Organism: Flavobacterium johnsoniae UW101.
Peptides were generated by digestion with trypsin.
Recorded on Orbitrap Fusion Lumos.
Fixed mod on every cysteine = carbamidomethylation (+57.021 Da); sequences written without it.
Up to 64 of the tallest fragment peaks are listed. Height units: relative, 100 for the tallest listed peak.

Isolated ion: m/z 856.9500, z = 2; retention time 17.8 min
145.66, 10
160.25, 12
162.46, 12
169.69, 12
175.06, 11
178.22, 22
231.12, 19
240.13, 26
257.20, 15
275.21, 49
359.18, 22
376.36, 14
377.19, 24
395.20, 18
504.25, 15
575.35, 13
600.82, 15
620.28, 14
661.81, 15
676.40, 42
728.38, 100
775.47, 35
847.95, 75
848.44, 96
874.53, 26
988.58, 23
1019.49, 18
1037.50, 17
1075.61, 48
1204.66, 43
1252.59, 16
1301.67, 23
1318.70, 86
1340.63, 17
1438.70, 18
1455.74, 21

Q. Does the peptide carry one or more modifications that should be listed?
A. No reportable modification.

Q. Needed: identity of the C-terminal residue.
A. K, that is, lysine.

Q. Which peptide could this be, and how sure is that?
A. EKHNESNVVTNSVKK
Chance of being right: 99%
Other contenders: none

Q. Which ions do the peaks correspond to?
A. 240.13 is b2-H2O | 257.20 is y2-H2O | 275.21 is y2 | 377.19 is b3-H2O | 395.20 is b3 | 575.35 is y5 | 620.28 is b5-H2O | 661.81 is b12-NH3++ | 676.40 is y6 | 728.38 is y13++ | 775.47 is y7 | 847.95 is p-H2O++ | 848.44 is p-NH3++ | 874.53 is y8 | 988.58 is y9 | 1019.49 is b9-H2O | 1037.50 is b9 | 1075.61 is y10 | 1204.66 is y11 | 1252.59 is b11 | 1301.67 is y12-NH3 | 1318.70 is y12 | 1438.70 is b13 | 1455.74 is y13

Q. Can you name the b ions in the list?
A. b3, b9, b11 and b13.

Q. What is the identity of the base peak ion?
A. The ion y13++ accounts for m/z 728.38: the last 13 residues (HNESNVVTNSVKK), charge 2+.